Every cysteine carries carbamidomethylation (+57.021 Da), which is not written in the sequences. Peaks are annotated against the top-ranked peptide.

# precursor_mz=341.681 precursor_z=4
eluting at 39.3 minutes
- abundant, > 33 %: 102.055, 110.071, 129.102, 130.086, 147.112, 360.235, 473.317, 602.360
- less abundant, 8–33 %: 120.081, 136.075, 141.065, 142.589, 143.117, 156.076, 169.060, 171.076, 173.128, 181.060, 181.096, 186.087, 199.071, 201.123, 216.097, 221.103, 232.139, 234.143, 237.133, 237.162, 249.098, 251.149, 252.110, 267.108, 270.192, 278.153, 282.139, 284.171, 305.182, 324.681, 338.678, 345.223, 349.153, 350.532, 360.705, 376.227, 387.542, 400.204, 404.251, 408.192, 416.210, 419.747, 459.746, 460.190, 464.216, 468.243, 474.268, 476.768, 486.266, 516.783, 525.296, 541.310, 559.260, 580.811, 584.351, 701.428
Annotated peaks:
147.112: y1 +K
360.235: y3 +GR
473.317: y4 +L
237.162: y4++
602.360: y5 +E
701.428: y6 +V
419.747: y7++ +H
476.768: y8++ +N
525.296: y9++ +P
350.532: y9+++
186.087: b2 +AN
129.102: y1-H2O
130.086: y1-NH3
584.351: y5-H2O
516.783: y9-NH3++
580.811: y10-H2O++
169.060: b2-NH3
237.133: internal HV
252.110: internal NH
102.055: imm E
110.071: imm H
Likeliest peptide: ANEPNHVELGRK
How sure: 99%
Mods: none
Monoisotopic mass: 1362.7004 Da
Bonds covered: 9 of 11
Taxon: Homo sapiens
Precursor neutral mass: 1362.695 Da

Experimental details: Sample species: Homo sapiens. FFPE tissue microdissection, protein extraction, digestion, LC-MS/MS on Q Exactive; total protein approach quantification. Sample details: material: colorectal tissue, microdissected cells (FFPE); clinical group: normal mucosa. Proteolysis: trypsin. Fragmented using HCD.